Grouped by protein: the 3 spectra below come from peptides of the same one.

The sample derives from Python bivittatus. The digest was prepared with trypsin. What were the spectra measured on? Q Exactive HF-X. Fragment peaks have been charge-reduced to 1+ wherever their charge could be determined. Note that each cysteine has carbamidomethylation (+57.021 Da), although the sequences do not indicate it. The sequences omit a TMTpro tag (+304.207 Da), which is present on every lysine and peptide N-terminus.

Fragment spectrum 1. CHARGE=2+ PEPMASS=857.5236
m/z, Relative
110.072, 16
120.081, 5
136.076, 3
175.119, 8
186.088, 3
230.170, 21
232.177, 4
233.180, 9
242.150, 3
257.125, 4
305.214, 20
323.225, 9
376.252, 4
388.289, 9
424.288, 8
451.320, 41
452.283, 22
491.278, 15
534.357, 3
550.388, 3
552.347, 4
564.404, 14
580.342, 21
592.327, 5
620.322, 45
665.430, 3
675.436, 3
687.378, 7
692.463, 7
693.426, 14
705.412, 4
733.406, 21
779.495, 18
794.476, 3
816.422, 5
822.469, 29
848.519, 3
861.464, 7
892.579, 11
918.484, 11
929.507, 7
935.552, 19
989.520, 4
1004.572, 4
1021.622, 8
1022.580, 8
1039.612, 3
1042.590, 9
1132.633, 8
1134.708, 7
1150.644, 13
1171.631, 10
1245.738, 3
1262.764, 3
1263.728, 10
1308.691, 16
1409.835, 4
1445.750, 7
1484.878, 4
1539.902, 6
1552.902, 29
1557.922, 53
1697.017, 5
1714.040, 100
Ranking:
1) FQLELSQIK (prob. 0.99)
Ion assignments: immonium F 120.081, whole tag 305.214, a1 424.288, y1 451.320, b1 452.283, a2 552.347, y2 564.404, b2 580.342, a3 665.430, y3-NH3 675.436, y3 692.463, b3 693.426, y4 779.495, a4 794.476, b4 822.469, precursor-H2O 2+ 848.519, y5 892.579, b5 935.552, b6-H2O 1004.572, y6 1021.622, b6 1022.580, b7-H2O 1132.633, y7 1134.708, b7 1150.644, y8 1262.764, b8 1263.728, precursor 1714.040

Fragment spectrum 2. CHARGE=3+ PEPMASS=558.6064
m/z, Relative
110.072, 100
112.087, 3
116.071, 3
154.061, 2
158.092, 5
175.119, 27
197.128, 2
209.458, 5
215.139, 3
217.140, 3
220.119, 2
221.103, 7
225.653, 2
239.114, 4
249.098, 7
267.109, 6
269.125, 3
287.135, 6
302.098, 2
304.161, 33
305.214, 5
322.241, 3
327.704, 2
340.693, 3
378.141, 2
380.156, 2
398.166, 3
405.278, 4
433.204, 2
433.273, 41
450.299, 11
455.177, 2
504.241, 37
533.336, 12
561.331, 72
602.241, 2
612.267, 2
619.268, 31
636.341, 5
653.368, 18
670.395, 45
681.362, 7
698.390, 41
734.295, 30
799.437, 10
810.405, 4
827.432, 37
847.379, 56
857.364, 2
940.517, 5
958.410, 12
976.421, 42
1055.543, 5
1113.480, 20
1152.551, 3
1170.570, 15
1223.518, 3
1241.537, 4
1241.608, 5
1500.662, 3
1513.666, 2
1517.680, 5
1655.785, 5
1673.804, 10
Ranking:
1) QQHELDDAEER (prob. 0.99)
Ion assignments: immonium H 110.072, immonium R-NH3 112.087, y1-NH3 158.092, y1 175.119, HE-CO internal 239.114, HE-H2O internal 249.098, HE internal 267.109, y2-NH3 287.135, DDA internal 302.098, y2 304.161, whole tag 305.214, b3-H2O 2+ 340.693, a1 405.278, y3 433.204, b1 433.273, y4 504.241, a2 533.336, b2 561.331, y5-NH3 602.241, y10-H2O 2+ 612.267, y5 619.268, a3 670.395, b3-NH3 681.362, b3 698.390, y6 734.295, a4 799.437, b4-NH3 810.405, b4 827.432, y7 847.379, b5 940.517, y8-H2O 958.410, y8 976.421, b6 1055.543, y9 1113.480, b7-H2O 1152.551, b7 1170.570, y10-H2O 1223.518, y10 1241.537, b8 1241.608, precursor 1673.804

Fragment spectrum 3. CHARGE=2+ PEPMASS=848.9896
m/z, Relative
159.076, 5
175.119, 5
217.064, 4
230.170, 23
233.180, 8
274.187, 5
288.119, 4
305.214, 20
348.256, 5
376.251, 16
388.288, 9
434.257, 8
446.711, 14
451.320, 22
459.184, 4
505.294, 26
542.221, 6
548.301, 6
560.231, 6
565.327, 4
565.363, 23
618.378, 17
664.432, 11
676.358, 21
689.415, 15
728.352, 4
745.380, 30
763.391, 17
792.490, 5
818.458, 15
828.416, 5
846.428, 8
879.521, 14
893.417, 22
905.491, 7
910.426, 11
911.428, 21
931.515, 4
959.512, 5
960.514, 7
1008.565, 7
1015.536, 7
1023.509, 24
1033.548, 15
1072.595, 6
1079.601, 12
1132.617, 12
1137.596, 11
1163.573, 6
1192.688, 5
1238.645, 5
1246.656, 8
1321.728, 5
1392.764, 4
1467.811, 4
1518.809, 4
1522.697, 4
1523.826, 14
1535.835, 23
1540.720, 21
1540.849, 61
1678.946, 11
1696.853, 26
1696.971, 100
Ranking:
1) AEIAESQVNK (prob. 0.99)
Ion assignments: AES internal 288.119, whole tag 305.214, a1 348.256, b1 376.251, y1 451.320, b2 505.294, y2 565.363, b3 618.378, y3 664.432, b4 689.415, y4 792.490, b5 818.458, y5 879.521, b6 905.491, y6 1008.565, b7-H2O 1015.536, b7 1033.548, y7 1079.601, b8 1132.617, y8 1192.688, b9 1246.656, y9 1321.728, precursor 1696.971

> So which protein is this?
Myosin heavy chain, cardiac muscle isoform isoform X3 (LOC103050634, A0A9F2QWV4).